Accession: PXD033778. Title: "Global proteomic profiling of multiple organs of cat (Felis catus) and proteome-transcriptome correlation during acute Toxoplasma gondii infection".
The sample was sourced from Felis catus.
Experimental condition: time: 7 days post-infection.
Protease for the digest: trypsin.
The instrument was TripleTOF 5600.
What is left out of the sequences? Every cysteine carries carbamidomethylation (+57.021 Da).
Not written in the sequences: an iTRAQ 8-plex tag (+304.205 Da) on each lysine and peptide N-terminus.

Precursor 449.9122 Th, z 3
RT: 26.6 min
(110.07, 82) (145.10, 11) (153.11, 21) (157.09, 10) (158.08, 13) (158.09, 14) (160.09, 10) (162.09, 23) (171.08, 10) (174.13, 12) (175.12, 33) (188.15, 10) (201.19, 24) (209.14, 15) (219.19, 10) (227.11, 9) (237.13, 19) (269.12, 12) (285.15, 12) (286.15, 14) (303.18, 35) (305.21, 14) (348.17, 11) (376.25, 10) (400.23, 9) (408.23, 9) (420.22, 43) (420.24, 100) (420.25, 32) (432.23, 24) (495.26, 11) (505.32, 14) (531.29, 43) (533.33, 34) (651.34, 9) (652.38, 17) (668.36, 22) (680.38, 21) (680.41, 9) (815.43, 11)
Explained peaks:
110.07 → Imm-H
158.09 → y1-NH3
175.12 → y1
209.14 → internal-HV-CO
237.13 → internal-HV
286.15 → y2-NH3
303.18 → y2
305.21 → cleaved tag
400.23 → b4-H2O^2+
420.24 → b1
432.23 → y3
505.32 → a2
531.29 → y4
533.33 → b2
668.36 → y5
815.43 → y6
First choice: DLFHVEQR
Estimated confidence: very high
Calculated mass: 1346.7250 Da | Cleavages seen: 7 of 7 | Protein match: Calponin-homology (CH) domain-containing protein (CCDC88A, A0ABI7VRS5) | Location: 1350-1357 | Protein's organism: Felis catus | Precursor neutral mass: 1346.715 Da | Order not shown by the fragments: none